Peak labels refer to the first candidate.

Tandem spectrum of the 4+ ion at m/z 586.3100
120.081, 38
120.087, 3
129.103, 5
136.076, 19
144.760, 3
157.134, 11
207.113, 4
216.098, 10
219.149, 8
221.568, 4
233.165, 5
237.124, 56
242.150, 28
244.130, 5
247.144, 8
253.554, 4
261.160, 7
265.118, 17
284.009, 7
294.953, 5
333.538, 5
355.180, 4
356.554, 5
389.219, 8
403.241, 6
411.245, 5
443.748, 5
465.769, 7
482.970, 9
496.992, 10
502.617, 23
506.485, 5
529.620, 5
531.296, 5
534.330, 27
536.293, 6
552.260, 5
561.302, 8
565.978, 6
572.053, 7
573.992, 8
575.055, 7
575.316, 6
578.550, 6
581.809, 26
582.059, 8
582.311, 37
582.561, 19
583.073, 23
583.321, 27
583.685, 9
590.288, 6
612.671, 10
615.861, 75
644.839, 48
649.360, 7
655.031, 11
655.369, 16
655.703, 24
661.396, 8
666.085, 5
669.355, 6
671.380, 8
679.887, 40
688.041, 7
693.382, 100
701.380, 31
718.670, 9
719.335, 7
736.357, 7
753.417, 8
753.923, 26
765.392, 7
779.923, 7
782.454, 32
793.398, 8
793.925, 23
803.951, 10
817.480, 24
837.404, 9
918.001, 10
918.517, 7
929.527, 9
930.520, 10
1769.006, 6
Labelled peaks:
| m/z | ion |
|---|---|
| 120.081 | imm. F |
| 136.076 | imm. Y |
| 237.124 | a2 |
| 244.130 | DK internal |
| 265.118 | b2 |
| 356.554 | y8 3+ |
| 502.617 | y11 3+ |
| 534.330 | y8 2+ |
| 536.293 | y12 3+ |
| 573.992 | y13 3+ |
| 581.809 | precursor-H2O 4+ |
| 582.059 | precursor-NH3 4+ |
| 615.861 | y9 2+ |
| 655.031 | y15 3+ |
| 655.369 | y15 3+ M+1 |
| 655.703 | y15 3+ M+2 |
| 671.380 | y10-NH3 2+ |
| 679.887 | y10 2+ |
| 693.382 | y16 3+ |
| 719.335 | b6-NH3 |
| 736.357 | b6 |
| 753.417 | y11 2+ |
| 803.951 | y12 2+ |
| 837.404 | b7 |
| 918.001 | y14 2+ |
ID: TYDKDITFQYFKSFKRVR
Confidence: strong, 90%
Lower-ranked matches: none found
PTMs: none | Theoretical neutral mass: 2341.2219 Da | Mass error: -4.7 ppm | Intensity explained: 47% | Backbone bonds with an ion: 9 of 17 | Protein match: Calcipressin-1 (RCAN1, P53805) | Protein's organism: Homo sapiens | Measured neutral mass: 2341.211 Da | Stretches of unproven order: T1-Y2, F11-R18

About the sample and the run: The biological source of the sample is Homo sapiens. Proteins were subjected to digestion with trypsin. These are HCD spectra.